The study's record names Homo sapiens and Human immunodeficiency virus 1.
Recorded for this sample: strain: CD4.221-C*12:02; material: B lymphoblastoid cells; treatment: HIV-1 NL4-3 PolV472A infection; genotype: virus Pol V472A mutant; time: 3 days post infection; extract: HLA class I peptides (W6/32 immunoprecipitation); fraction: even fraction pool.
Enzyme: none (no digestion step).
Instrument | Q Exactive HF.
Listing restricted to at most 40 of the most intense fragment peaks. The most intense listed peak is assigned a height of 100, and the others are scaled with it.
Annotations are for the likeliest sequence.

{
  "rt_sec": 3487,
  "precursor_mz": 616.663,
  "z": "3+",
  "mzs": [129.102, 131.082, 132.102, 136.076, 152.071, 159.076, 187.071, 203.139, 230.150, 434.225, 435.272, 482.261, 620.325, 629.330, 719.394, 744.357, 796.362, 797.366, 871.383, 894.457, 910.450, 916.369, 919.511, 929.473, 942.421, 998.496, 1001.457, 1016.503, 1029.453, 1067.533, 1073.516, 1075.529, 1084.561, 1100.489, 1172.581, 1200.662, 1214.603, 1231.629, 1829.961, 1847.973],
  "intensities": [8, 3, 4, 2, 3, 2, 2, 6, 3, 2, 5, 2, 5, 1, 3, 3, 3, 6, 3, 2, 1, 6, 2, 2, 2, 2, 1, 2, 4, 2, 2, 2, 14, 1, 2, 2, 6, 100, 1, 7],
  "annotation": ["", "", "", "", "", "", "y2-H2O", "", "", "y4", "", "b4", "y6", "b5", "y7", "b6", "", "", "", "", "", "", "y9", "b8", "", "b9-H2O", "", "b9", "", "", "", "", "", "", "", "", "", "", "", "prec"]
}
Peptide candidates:
  (pyro)-QLKEFDGKSLVSVTKEG [strong, 90%]
PTMs: cyclisation to pyroglutamate on the N-terminus; Molecular formula: C82H134N20O28; Intensity explained: 14%; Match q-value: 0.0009; Precursor neutral mass: 1846.967 Da; Stretches of unproven order: Q1-E4, G7-K8, S12-V13, T14-G17